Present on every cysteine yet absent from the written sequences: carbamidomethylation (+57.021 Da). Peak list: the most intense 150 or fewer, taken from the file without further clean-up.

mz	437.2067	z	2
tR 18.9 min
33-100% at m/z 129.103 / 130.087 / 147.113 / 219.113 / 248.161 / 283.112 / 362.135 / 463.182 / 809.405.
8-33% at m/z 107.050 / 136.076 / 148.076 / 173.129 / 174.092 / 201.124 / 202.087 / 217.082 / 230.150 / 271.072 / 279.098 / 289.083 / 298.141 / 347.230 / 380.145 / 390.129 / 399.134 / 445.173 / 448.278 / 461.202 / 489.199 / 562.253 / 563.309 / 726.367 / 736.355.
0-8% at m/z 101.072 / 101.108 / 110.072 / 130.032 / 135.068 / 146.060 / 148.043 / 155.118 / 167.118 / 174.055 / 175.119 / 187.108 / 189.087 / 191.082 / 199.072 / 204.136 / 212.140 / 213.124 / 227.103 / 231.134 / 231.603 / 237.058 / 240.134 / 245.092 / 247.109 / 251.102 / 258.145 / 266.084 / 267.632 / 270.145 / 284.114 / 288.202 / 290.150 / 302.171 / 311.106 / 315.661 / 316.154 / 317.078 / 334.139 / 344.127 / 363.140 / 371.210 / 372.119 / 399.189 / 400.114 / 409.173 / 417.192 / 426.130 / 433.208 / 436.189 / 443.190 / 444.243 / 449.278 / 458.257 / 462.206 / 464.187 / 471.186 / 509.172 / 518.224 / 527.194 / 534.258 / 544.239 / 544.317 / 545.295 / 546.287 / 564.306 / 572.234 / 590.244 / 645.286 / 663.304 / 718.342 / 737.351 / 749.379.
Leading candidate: M(ox)YDTVTK
Assignment confidence: 99%
Chemical formula: C37H60N8O14S; Theoretical neutral mass: 872.3950 Da; Precursor neutral mass: 872.399 Da; Residues whose order the peaks leave open: none
Peak assignments: 101.108 [immonium K], 129.103 [y1-H2O], 130.087 [y1-NH3], 136.076 [immonium Y], 147.113 [y1], 230.150 [y2-H2O], 231.134 [y2-NH3], 247.109 [b2-CH4SO], 248.161 [y2], 283.112 [a2], 284.114 [a2 iso1], 302.171 [TVT internal], 311.106 [b2], 347.230 [y3], 362.135 [b3-CH4SO], 363.140 [b3-CH4SO iso1], 380.145 [YDT internal], 426.130 [b3], 448.278 [y4], 449.278 [y4 iso1], 463.182 [b4-CH4SO], 464.187 [b4-CH4SO iso1], 509.172 [b4-H2O], 545.295 [y5-H2O], 562.253 [b5-CH4SO], 563.309 [y5], 663.304 [b6-CH4SO], 726.367 [y6]

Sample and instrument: Experimental condition: material: cell pellet. Protein cleavage by trypsin. Instrument for these spectra: Q Exactive.